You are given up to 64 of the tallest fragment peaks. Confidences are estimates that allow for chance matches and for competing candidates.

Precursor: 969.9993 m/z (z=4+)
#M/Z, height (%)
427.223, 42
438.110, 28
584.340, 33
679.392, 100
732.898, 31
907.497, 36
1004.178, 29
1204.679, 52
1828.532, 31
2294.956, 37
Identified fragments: b6 (584.340), y5 (679.392), y7 (907.497), y10 (1204.679)
Likeliest peptide: IDKGAVESTQLLTTLFTEEHC[+57.0215]VAEPSLEVFPIFR
Confidence: 60%
Observed mass: 3875.968 Da

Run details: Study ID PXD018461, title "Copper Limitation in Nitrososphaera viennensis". Species of origin: Nitrososphaera viennensis EN76. Experimental condition: strain: EN76; material: cells; treatment: copper limitation (TETA chelator); time: 13 days; extract: TRIzol protein extract. Proteolysis was carried out with trypsin. The peptides were measured on Q Exactive Plus. Where isotope peaks gave a fragment's charge, it was converted to its singly charged m/z.